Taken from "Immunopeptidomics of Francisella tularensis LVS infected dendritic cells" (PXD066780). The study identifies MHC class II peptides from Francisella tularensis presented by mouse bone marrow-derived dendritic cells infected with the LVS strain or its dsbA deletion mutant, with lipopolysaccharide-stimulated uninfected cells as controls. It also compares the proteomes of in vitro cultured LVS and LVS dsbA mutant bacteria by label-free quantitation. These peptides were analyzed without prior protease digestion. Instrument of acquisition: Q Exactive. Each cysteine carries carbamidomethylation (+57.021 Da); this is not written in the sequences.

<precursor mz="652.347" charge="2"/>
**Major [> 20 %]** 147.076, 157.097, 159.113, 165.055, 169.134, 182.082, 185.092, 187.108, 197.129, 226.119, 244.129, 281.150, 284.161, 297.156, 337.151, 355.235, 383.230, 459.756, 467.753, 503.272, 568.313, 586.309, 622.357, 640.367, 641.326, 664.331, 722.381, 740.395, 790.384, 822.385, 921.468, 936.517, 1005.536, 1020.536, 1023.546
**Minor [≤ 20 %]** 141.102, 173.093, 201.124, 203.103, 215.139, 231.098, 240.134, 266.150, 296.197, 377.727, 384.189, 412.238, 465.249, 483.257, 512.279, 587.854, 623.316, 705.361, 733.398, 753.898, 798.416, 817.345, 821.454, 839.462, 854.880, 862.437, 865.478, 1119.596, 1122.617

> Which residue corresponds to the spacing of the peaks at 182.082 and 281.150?
The gap is 99.068, which matches valine (V), residue mass 99.068.

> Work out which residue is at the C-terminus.
Tyrosine (Y).

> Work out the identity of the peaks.
157.097  a_2
159.113  internal SV-28
169.134  internal PV-28
182.082  y_1
185.092  b_2
187.108  internal SV
197.129  internal PV
226.119  internal PQ
266.150  b_3-18
281.150  y_2
284.161  b_3
296.197  internal PVV
297.156  internal PQA
355.235  a_4
383.230  b_4
384.189  internal PQAS
459.756  b_9-18^2
483.257  internal KEPQ
503.272  b_10-18^2
512.279  b_10^2
622.357  b_6-18
640.367  b_6
664.331  y_6
865.478  b_8
921.468  y_8
936.517  b_9
1005.536  b_10-18
1020.536  y_9
1023.546  b_10
1119.596  y_10
1122.617  b_11

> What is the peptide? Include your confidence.
* SPVVKEPQASVY	99%

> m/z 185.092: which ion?
The annotation at m/z 185.092 is b_2, which stands for the first 2 residues (SP), charge 1+.

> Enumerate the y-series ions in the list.
y1, y2, y6, y8, y9 and y10.

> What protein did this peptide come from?
Interleukin-3 receptor class 2 subunit beta (Csf2rb2, P26954, Mus musculus), residues 294 to 305.

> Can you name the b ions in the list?
b2, b3, b4, b6, b8, b9, b10 and b11.